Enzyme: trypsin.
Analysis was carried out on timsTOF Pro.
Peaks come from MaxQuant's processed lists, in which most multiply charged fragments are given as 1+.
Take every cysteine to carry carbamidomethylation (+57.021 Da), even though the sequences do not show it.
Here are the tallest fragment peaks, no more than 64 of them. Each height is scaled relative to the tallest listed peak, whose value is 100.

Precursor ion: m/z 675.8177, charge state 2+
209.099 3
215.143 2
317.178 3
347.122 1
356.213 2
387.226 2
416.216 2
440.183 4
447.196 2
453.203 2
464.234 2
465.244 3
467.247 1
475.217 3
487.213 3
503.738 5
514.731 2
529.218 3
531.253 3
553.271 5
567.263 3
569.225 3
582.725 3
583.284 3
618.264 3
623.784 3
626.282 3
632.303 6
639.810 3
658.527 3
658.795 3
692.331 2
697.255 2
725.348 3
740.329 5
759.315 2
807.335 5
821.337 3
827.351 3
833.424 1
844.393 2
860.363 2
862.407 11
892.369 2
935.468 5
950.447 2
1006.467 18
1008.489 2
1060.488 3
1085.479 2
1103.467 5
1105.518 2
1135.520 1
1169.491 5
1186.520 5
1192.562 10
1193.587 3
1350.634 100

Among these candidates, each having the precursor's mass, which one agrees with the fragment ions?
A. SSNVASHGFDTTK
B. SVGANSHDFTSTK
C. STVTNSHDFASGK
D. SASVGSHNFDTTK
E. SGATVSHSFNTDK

D, SASVGSHNFDTTK.

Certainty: confident, 99%
Labelled peaks:
m/z 464.234: y4+
m/z 475.217: y8++
m/z 503.738: y9++
m/z 553.271: y10++
m/z 623.784: y12-NH3++
m/z 626.282: b7+
m/z 632.303: y12++
m/z 725.348: y6+
m/z 740.329: b8+
m/z 844.393: y7-H2O+
m/z 862.407: y7+
m/z 1006.467: y9+
m/z 1085.479: b11-H2O+
m/z 1103.467: b11+
m/z 1105.518: y10+
m/z 1186.520: b12-H2O+
m/z 1192.562: y11+
m/z 1350.634: precursor+